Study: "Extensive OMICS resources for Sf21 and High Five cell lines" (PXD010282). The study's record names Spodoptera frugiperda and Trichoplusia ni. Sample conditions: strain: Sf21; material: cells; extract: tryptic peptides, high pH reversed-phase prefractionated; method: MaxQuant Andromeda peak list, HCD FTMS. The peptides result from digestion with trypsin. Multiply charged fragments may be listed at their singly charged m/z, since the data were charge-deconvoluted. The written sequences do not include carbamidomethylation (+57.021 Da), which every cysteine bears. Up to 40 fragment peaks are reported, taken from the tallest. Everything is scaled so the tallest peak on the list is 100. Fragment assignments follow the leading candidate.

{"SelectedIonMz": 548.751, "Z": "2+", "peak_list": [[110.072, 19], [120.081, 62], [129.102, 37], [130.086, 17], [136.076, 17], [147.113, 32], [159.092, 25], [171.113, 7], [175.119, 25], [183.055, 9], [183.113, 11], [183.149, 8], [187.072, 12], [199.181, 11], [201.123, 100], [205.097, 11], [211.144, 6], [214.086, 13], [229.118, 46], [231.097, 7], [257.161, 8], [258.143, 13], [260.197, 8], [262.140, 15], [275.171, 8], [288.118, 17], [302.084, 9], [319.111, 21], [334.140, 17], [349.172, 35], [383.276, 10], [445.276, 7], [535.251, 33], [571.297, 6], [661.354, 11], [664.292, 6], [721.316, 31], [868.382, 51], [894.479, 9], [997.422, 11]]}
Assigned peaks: y1 147.11; y2 262.14; y3 349.17; y4 535.25; y5 664.29; y6 721.32; y7 868.38; y8 997.42; b2 229.12; y1-H2O 129.10; y1-NH3 130.09; a2 201.12; int GE 187.07; int FG 205.10; int EFG 334.14; F immonium 120.08; W immonium 159.09
Putative peptide: VEFGEWSDK (prob. 99%)
PTMs: none; Monoisotopic mass: 1095.4873 Da; Matched intensity: 68%; Bond coverage: 8 of 8; Neutral mass: 1095.487 Da; Order not shown by the fragments: none